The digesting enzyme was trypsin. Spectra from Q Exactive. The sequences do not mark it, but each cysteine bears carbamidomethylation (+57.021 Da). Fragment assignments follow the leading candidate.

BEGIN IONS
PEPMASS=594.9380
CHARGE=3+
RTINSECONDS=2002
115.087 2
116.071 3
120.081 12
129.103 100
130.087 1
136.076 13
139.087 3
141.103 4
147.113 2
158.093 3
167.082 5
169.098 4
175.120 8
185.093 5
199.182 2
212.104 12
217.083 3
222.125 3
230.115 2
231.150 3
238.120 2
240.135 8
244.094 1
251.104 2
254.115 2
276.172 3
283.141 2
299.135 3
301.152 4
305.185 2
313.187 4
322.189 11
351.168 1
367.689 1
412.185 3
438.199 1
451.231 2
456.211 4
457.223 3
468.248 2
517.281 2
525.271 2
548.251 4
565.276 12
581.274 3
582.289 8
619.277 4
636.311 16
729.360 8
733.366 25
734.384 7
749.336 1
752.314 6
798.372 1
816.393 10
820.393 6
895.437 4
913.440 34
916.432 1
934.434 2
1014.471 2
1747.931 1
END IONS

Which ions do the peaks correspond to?
y1 at 175.120, y2 at 322.189, y3 at 451.231, y4 at 565.276, y4++ at 283.141, y5 at 636.311, y6 at 733.366, y7 at 820.393, y8 at 934.434, b6 at 752.314, y1-NH3 at 158.093, y4-NH3 at 548.251, y8-H2O at 916.432, y9-NH3 at 1014.471, b2-H2O at 240.135, b4-H2O at 456.211, b5-H2O at 619.277, internal PNS at 299.135, internal PANE at 412.185, internal PNSPAN at 581.274, immonium F at 120.081, immonium Y at 136.076

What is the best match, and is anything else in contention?
EKTDYDPNSPANEFR
Probability: 99%
Lower-ranked matches: none in contention
Probably co-isolated: FKPSFGGYGTK (2+, m/z 594.81): y1 at 147.113, b2 at 276.172, y3 at 305.185, y4 at 468.248, y5 at 525.271, y6 at 582.289, y7 at 729.360, y8 at 816.393, y9 at 913.440